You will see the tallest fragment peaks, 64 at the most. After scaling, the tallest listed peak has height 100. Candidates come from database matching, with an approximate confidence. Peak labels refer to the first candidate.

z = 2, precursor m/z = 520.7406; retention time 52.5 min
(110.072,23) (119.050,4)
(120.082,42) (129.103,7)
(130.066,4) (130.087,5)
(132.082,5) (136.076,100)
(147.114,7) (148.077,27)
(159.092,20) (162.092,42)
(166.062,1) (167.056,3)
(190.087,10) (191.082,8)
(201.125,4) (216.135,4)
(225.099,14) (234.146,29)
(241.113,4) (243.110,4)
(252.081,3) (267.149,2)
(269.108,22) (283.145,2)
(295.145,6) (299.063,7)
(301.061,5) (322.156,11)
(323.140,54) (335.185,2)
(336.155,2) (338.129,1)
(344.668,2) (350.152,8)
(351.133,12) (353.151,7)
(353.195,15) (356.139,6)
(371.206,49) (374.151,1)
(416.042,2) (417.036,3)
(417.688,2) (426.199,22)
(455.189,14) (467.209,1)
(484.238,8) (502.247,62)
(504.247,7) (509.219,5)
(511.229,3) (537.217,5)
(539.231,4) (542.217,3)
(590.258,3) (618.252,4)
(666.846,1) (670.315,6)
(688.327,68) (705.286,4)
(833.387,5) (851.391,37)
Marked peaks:
- y1 +K, 147.114
- y2 +S, 234.146
- y3 +H, 371.206
- y4 +M, 502.247
- y5 +W, 688.327
- y5++, 344.668
- y6 +Y, 851.391
- y6++, 426.199
- b1 +(ac)-F, 190.087
- b2 +Y, 353.151
- b3 +W, 539.231
- y1-H2O, 129.103
- y1-NH3, 130.087
- y2-H2O, 216.135
- y3-H2O, 353.195
- y4-H2O, 484.238
- y5-H2O, 670.315
- y5-NH3++, 336.155
- y6-H2O, 833.387
- y6-NH3++, 417.688
- a1, 162.092
- int. HS, 225.099
- int. MH-CO, 241.113
- int. MH, 269.108
- int. YW-CO, 322.156
- int. MHS-H2O, 338.129
- int. YW, 350.152
- int. MHS, 356.139
- int. WMH, 455.189
- int. WMHS, 542.217
- int. YWMH, 618.252
- imm. H, 110.072
- imm. F, 120.082
- imm. Y, 136.076
- imm. W, 159.092
Interpretation: (ac)-FYWMHSK
Certainty: almost certain, 99%
Alternatives: none in contention
Molecular formula: C51H65N11O11S | Theoretical neutral mass: 1039.4586 Da | Precursor mass error: +7.8 ppm | Share of listed intensity explained: 78% | Bonds covered: 6 of 6 | Protein's organism: Homo sapiens | Measured neutral mass: 1039.467 Da | Residues the ladder does not order: none

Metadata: The sample originates from Homo sapiens. The proteins underwent trypsin digestion. Fragmentation used: HCD.